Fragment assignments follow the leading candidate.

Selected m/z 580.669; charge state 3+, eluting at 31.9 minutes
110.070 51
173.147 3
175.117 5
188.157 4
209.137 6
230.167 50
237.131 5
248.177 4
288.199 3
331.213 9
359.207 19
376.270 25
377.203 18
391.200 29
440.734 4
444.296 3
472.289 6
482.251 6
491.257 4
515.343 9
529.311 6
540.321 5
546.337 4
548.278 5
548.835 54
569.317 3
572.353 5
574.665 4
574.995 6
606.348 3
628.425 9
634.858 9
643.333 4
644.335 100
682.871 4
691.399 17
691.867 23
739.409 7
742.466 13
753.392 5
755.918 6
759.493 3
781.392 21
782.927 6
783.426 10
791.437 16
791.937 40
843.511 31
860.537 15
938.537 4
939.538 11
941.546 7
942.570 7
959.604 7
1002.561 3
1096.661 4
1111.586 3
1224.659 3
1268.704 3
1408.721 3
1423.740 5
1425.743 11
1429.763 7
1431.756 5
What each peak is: 644.335: b4; 548.835: y7(2+); 110.070: imm. H; 230.167: intact tag; 843.511: y5-NH3; 391.200: b5(2+); 376.270: y1; 781.392: b5; 359.207: b1; 691.399: y10(2+); 860.537: y5; 742.466: y4-NH3; 331.213: a1; 634.858: y9(2+); 515.343: y2-NH3; 628.425: y3-NH3; 959.604: y6; 574.995: parent-NH3(3+); 472.289: b2; 529.311: b3; 482.251: b7-H2O(2+); 209.137: internal HV-CO; 237.131: internal HV; 540.321: y7-NH3(2+); 548.278: b8(2+); 574.665: parent-H2O(3+); 440.734: b6(2+); 1096.661: y7; 682.871: b10(2+); 491.257: b7(2+); 759.493: y4; 1268.704: y9; 444.296: a2; 606.348: y8(2+)
Candidate peptides: {"(tmt)-ELGDHVTNLRK(tmt)": 0.99}
Modifications: a TMT 6/10/11-plex tag on the N-terminus and a TMT 6/10/11-plex tag on K11
Elemental formula: C70[13C]8H132N20[15N]2O22
Backbone bonds with an ion: 9 of 10
Protein match: Ferritin heavy chain (Fth1, P09528)
Residues: 148-158
Neutral mass: 1738.985 Da

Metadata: The origin of the sample is Mus musculus. The protease here was trypsin. Note that the data were acquired on Orbitrap Exploris 240 with HCD fragmentation.